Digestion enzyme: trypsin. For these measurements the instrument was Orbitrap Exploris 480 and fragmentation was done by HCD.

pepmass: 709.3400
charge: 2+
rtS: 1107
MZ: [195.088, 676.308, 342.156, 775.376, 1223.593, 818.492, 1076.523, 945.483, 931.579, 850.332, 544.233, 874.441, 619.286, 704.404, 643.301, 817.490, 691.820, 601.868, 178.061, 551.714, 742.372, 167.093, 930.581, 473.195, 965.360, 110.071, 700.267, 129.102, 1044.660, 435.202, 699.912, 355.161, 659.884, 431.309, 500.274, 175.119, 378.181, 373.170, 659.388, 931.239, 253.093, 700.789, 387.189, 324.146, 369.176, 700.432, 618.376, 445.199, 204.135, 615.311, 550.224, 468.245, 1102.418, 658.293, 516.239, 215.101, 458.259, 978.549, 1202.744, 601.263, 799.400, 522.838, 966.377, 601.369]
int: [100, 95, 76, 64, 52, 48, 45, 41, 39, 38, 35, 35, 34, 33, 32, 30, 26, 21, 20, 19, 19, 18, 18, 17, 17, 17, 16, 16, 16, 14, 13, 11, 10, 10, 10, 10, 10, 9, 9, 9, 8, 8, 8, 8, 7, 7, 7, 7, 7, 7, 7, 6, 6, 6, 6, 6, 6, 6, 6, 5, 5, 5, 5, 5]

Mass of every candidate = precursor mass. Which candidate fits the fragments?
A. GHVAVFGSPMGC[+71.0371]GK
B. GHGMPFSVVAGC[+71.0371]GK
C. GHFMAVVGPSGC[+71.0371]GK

Candidate C. b and y ions that find a matching peak: 5 for A, 5 for B and 16 for C.

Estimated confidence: high, 90%
Fragment matches:
ion	m/z
b2	195.088
y7	676.308
b3	342.156
y8	775.376
y12	1223.593
y11	1076.523
y10	945.483
b5	544.233
y9	874.441
y6	619.286
b6	643.301
b7	742.372
a2	167.093
b4	473.195
immonium H	110.071
y1-H2O	129.102
y4	435.202
y3	378.181
b3-H2O	324.146
a4	445.199
y2	204.135
a6	615.311
y7-H2O	658.293
a5	516.239